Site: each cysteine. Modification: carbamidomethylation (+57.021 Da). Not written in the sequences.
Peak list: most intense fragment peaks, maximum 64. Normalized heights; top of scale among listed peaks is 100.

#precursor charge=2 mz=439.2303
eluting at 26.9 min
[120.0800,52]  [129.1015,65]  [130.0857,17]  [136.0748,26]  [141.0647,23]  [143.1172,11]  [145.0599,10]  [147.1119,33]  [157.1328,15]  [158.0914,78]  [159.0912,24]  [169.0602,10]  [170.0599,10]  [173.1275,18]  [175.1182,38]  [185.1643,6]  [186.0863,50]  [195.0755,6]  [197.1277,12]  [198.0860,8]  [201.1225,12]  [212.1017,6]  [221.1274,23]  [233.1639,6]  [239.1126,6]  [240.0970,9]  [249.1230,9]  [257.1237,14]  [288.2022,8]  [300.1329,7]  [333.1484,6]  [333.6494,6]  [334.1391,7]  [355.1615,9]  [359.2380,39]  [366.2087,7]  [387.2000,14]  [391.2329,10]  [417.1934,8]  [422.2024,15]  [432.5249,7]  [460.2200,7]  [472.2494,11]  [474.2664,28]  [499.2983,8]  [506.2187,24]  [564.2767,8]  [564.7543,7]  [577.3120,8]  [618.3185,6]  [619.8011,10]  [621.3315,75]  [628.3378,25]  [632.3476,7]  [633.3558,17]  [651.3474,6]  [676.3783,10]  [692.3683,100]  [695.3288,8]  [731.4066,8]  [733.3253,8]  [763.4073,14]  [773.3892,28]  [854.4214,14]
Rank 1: NAAFDAIR
ID confidence: near certain
Could also be: n/a
Formula: C38H60N12O12
Theoretical neutral mass: 876.4454 Da
Mass error: +0.8 ppm
Matched intensity: 45%
Protein's organism: Caenorhabditis elegans
Residues the ladder does not order: none
Interpreted peaks: {"y1+": 175.1182, "y2+": 288.2022, "y3+": 359.2380, "y4+": 474.2664, "y5+": 621.3315, "y6+": 692.3683, "y7+": 763.4073, "b2+": 186.0863, "b3+": 257.1237, "b2-NH3+": 169.0602, "b3-H2O+": 239.1126, "b3-NH3+": 240.0970, "a2+": 158.0914, "internal AFD": 334.1391, "immonium F": 120.0800}

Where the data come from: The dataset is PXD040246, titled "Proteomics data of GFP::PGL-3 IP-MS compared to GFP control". The origin of the sample is Caenorhabditis elegans. Experimental condition: material: embryos; treatment: heat stress (26 °C); extract: GFP-Trap immunoprecipitation. The protease used was trypsin. Acquisition details: instrument Orbitrap Exploris 480, fragmentation HCD.